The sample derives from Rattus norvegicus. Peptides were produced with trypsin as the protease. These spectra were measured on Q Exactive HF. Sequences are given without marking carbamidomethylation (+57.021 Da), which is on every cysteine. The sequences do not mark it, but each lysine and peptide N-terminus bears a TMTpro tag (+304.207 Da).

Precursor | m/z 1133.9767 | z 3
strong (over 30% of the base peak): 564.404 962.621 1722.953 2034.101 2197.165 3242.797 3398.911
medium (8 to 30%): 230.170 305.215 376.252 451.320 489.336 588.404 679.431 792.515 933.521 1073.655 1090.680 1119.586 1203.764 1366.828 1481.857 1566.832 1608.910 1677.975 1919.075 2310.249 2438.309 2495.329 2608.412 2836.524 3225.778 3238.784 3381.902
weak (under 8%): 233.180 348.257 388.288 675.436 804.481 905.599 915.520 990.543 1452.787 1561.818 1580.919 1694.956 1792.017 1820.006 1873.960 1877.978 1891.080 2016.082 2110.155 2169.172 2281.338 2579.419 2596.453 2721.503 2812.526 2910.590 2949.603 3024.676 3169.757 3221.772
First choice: ALVSEEGEGKNPVDYIQGLLDLK (firm, 99%)
Modified residues: only the fixed ones
Chemical formula: C134[13C]21H254N30[15N]6O47
Monoisotopic mass: 3398.9119 Da
Precursor error: -1.1 ppm
Bonds covered: 21 of 22
Species: Rattus norvegicus
Order taken from the database: G9-K10
Ion assignments:
* 451.320 = y(1)
* 564.404 = y(2)
* 679.431 = y(3)
* 792.515 = y(4)
* 905.599 = y(5)
* 962.621 = y(6)
* 1090.680 = y(7)
* 1203.764 = y(8)
* 1366.828 = y(9)
* 1481.857 = y(10)
* 1580.919 = y(11)
* 1677.975 = y(12)
* 1792.017 = y(13)
* 2281.338 = y(15)
* 2596.453 = y(18)
* 2812.526 = y(20)
* 3024.676 = y(22)
* 376.252 = b(1)
* 489.336 = b(2)
* 588.404 = b(3)
* 675.436 = b(4)
* 804.481 = b(5)
* 933.521 = b(6)
* 990.543 = b(7)
* 1119.586 = b(8)
* 1608.910 = b(10)
* 1722.953 = b(11)
* 1820.006 = b(12)
* 1919.075 = b(13)
* 2034.101 = b(14)
* 2197.165 = b(15)
* 2310.249 = b(16)
* 2438.309 = b(17)
* 2495.329 = b(18)
* 2608.412 = b(19)
* 2721.503 = b(20)
* 2836.524 = b(21)
* 2949.603 = b(22)
* 1073.655 = y(7)-NH3
* 2579.419 = y(18)-NH3
* 2016.082 = b(14)-H2O
* 348.257 = a(1)
* 1694.956 = a(11)
* 1891.080 = a(13)
* 2169.172 = a(15)
* 305.215 = intact tag